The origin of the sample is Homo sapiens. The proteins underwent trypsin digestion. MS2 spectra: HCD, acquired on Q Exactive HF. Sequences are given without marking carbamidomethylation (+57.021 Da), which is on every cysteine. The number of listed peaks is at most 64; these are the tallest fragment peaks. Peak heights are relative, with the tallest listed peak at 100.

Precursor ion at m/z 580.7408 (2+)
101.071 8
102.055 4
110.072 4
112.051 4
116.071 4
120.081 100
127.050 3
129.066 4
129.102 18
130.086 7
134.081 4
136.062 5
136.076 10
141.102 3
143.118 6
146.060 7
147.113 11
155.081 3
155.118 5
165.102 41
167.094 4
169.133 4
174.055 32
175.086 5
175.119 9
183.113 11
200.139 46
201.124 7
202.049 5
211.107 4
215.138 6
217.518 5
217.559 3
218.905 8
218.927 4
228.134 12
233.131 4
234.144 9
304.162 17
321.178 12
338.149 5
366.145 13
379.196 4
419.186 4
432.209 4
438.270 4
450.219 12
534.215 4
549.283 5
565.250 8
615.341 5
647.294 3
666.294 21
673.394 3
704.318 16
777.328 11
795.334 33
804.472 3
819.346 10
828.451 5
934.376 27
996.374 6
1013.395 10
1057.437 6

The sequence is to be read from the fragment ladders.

Neutral precursor mass: 1159.467 Da, from m/z 580.7408 at charge 2+.

Beginning at water plus a proton (19.018), read the y ions from the C-terminus:
y1 147.113: +128.095 = K
y2 234.144: +87.031 = S
y3 321.178: +87.034 = S
y4 450.219: +129.041 = E
y5 565.250: +115.031 = D
y6 666.294: +101.044 = T
y7 795.334: +129.040 = E
y? 1013.395: +218.061 = tentatively A + M(+15.99), or M + S, order unknown
MH+ exceeds the last y ion by 147.08, corresponding to F

Together the steps give F<218.061>ETDESSK, with each open stretch written as its mass.

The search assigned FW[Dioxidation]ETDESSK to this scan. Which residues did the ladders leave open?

218.061: W[Dioxidation], 218.069 by calculation
Calculated mass 1159.467 Da; observed 1159.467 Da.

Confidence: 90%
Assignments:
y1 147.11
y2 234.14
y3 321.18
y4 450.22
y5 565.25
y6 666.29
y7 795.33
y8 1013.40
b2 366.15
y1-H2O 129.10
y1-NH3 130.09
y4-H2O 432.21
y7-H2O 777.33
b8-H2O 996.37
a2 338.15
imm(E) 102.06
imm(F) 120.08